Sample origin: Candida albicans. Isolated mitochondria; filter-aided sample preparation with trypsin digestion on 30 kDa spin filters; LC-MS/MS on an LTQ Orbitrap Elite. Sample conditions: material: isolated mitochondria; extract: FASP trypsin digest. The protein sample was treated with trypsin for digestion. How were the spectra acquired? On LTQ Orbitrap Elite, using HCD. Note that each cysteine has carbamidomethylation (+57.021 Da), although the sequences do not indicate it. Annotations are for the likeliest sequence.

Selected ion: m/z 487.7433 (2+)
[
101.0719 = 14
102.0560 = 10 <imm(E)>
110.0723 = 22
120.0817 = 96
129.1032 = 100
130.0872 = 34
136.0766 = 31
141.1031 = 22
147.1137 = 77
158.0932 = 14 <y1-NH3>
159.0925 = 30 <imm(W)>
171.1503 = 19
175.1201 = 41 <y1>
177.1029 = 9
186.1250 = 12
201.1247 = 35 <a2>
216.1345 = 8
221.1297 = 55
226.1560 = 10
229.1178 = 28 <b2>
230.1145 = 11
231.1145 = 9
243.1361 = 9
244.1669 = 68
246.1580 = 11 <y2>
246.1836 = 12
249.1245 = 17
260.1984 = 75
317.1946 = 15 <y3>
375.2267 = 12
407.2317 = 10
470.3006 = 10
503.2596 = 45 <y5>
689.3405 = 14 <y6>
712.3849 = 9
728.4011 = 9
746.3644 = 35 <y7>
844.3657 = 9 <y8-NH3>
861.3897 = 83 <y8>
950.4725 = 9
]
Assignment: IN[Deamidated]GWGEAAR (prob. 99%)
Modified residues: deamidation on N2; Protein: Acetyl-CoA acetyltransferase (ERG10, A0A1D8PH52); Position in protein: 279-287; Precursor neutral mass: 973.472 Da; Stretches of unproven order: G5-E6